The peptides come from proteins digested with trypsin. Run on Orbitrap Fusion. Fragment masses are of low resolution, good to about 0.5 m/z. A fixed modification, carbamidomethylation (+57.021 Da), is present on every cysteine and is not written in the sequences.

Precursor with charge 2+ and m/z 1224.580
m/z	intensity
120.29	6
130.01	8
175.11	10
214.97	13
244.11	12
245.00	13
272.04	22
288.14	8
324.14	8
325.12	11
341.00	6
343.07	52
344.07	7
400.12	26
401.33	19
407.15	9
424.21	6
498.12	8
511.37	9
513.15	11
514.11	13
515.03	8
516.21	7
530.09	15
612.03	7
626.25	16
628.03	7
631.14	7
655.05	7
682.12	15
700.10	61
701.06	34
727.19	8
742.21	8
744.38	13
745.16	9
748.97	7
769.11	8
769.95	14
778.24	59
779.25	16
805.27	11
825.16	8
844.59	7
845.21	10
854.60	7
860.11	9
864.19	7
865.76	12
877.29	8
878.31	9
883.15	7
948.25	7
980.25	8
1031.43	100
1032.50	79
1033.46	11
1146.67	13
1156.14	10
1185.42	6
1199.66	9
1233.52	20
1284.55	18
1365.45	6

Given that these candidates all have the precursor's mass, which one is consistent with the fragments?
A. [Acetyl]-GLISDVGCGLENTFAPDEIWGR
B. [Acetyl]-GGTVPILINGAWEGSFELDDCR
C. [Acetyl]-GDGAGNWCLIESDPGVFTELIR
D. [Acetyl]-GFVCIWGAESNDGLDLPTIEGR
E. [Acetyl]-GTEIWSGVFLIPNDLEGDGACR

Option C.

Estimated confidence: 99%
Annotated peaks:
175.11 → y1
214.97 → b2
244.11 → a3
272.04 → b3
288.14 → y2
325.12 → b4-H2O
343.07 → b4
400.12 → b5
513.15 → y4-NH3
514.11 → b6
530.09 → y4
631.14 → y5
682.12 → b7-H2O
700.10 → b7
701.06 → b7+i
778.24 → y6
779.25 → y6+i
860.11 → b8
877.29 → y7
1031.43 → y9
1032.50 → y9+i
1146.67 → y10
1233.52 → y11
1284.55 → b12-H2O